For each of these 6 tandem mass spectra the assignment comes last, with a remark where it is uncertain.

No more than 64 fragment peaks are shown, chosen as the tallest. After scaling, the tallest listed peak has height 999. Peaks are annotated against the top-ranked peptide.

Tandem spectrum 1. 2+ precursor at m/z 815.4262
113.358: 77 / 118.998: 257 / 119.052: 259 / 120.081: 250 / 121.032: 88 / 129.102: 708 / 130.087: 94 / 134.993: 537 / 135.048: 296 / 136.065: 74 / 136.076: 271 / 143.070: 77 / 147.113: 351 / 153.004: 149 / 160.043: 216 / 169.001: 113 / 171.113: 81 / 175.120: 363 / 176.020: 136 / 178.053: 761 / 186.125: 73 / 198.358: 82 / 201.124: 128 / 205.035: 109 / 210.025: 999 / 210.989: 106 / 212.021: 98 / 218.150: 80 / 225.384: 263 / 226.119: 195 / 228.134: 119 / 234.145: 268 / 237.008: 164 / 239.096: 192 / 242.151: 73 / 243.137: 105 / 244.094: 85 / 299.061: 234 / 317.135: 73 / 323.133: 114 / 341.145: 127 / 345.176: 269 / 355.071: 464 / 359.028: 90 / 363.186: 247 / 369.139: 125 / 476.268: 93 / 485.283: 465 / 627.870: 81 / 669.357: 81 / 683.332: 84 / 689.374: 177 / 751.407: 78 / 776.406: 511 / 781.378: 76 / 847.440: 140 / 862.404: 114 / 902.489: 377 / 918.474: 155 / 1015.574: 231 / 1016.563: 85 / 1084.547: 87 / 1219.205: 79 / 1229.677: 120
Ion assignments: no assignments
Candidate: unknown
Observed mass: 1628.838 Da

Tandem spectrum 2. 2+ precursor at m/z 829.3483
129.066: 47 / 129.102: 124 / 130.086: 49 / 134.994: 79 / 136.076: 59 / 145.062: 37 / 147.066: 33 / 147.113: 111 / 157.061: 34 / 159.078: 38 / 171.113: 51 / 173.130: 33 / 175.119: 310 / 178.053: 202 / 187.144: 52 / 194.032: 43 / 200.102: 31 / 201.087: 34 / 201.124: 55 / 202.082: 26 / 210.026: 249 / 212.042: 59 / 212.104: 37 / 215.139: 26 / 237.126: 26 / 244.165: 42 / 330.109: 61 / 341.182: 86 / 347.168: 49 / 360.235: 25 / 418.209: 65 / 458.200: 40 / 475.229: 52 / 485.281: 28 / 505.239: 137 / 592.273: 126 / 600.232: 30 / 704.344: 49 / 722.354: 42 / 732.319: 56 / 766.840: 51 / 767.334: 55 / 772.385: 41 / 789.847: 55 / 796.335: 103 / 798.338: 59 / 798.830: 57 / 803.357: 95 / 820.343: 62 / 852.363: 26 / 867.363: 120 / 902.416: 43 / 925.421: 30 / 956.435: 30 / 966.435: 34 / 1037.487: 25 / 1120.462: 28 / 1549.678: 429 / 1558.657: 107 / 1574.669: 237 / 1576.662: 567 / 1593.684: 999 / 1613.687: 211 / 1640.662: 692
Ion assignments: no assignments
Candidate: unidentified
Observed mass: 1656.682 Da

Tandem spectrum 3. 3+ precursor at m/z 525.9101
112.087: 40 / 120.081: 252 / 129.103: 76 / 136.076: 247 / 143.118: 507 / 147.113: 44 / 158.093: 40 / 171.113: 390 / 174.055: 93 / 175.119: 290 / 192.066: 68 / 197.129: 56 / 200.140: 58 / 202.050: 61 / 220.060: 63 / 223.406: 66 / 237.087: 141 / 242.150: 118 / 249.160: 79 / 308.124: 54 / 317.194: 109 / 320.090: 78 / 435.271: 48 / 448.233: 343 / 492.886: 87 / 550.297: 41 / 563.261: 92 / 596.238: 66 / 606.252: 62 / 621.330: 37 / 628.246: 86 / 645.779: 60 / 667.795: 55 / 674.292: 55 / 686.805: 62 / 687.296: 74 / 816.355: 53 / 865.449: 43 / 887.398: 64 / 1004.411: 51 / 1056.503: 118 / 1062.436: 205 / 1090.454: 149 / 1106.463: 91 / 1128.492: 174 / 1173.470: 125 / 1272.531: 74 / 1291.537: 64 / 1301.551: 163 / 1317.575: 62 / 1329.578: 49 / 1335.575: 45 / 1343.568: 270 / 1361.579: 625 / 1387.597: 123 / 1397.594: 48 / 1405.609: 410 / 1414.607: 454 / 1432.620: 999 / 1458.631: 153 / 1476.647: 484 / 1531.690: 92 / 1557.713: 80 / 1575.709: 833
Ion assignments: no assignments
Candidate: not identified
Observed mass: 1574.708 Da

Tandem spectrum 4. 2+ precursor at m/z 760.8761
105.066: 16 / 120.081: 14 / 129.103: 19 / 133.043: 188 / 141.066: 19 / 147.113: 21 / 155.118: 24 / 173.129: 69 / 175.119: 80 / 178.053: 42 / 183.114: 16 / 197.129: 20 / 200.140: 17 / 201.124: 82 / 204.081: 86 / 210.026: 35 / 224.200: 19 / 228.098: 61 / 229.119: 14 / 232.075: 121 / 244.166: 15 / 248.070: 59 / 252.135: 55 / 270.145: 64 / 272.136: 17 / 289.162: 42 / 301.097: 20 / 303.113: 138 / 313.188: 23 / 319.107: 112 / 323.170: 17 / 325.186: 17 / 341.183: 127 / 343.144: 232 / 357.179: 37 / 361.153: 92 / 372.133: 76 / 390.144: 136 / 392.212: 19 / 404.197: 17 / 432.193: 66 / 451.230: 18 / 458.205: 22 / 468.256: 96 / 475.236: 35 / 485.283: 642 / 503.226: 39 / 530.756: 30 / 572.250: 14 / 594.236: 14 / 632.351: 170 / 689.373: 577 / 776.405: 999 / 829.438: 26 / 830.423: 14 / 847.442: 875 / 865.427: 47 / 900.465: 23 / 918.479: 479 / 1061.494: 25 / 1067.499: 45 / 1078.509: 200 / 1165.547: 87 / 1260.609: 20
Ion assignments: no assignments
Candidate: unidentified
Observed mass: 1519.738 Da

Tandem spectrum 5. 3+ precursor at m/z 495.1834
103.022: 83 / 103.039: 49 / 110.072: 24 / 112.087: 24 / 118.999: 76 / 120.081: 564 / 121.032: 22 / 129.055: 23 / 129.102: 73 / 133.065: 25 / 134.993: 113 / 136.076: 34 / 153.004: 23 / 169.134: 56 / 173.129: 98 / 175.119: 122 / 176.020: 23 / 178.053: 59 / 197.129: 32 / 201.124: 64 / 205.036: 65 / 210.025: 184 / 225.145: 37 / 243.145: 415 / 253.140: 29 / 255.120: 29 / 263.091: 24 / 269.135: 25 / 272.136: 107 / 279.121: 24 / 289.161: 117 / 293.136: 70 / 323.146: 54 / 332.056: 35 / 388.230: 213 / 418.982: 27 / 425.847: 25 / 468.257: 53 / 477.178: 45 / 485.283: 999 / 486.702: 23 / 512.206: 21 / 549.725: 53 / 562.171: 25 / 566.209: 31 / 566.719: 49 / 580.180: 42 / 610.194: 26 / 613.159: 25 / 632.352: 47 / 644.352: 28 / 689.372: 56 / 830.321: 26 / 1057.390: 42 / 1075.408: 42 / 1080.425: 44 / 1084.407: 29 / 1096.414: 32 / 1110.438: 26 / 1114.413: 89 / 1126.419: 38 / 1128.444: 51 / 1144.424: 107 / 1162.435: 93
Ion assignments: no assignments
Candidate: no peptide assigned
Observed mass: 1482.528 Da

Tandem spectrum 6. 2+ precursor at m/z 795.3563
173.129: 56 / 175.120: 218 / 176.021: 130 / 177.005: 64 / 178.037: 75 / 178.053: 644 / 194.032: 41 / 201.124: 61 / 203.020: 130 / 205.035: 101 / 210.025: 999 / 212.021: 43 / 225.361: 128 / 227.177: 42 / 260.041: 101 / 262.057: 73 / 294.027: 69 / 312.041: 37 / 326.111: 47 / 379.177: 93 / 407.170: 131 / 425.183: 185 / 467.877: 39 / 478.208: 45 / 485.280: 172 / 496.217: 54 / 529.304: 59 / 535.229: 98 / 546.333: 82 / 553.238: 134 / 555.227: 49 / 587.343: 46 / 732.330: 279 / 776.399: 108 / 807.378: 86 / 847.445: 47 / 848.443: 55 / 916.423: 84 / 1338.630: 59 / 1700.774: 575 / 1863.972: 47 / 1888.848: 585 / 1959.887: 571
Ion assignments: no assignments
Candidate: no reliable match
Observed mass: 1588.698 Da

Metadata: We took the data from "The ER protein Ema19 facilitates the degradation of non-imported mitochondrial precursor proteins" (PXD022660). Species listed for the study: Chlamydomonas reinhardtii and Saccharomyces cerevisiae. Digested with trypsin. Spectra from Q Exactive HF. The software merged each recognised isotope cluster into one peak at charge 1.